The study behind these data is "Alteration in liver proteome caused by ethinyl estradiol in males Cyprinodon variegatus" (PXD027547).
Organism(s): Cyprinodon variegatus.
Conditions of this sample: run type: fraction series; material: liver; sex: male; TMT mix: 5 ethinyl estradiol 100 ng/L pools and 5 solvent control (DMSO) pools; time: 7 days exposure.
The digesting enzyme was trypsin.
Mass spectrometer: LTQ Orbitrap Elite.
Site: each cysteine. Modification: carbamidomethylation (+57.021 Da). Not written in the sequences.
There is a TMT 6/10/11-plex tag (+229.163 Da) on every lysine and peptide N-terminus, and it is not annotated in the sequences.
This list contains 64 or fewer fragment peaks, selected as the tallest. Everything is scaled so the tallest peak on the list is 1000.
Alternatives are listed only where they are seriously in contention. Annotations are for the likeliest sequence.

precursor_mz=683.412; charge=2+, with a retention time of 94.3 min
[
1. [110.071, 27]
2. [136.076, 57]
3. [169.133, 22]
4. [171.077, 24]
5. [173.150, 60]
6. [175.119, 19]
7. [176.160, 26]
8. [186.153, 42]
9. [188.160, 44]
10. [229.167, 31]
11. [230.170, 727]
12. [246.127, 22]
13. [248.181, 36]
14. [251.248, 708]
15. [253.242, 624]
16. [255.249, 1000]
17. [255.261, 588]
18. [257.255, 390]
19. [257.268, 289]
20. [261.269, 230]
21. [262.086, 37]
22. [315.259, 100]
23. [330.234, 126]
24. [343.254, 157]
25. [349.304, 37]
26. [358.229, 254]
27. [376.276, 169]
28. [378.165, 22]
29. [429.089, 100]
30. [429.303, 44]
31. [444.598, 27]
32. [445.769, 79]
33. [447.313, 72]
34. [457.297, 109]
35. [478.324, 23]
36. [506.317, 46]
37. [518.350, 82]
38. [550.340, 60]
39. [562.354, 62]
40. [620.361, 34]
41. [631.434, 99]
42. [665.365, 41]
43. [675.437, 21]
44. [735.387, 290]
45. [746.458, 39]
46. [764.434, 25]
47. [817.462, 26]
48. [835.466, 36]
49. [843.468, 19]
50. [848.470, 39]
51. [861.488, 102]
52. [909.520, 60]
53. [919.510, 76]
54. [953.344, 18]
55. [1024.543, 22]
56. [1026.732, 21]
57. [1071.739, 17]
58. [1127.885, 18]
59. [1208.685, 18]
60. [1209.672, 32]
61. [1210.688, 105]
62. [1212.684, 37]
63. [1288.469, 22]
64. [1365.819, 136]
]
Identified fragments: whole tag = 230.170, b4 = 735.387, b1 = 358.229, y1 = 376.276, precursor = 1365.819, a1 = 330.234, b2 = 457.297, y4 = 631.434, y3 = 518.350, b6 = 919.510, y2 = 447.313, y6 = 909.520, Imm-Y = 136.076, a2 = 429.303, b5 = 848.470, y5 = 746.458, b3 = 620.361
Interpretation: QVYDIAAK
Confidence in the match: high
Modifications: only the fixed ones | Molecular formula: C57[13C]8H106N12[15N]2O17 | Calculated monoisotopic mass: 1364.8069 Da | Intensity explained: 30% | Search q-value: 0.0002 | Precursor neutral mass: 1364.809 Da | Order not fixed by the main ion series: none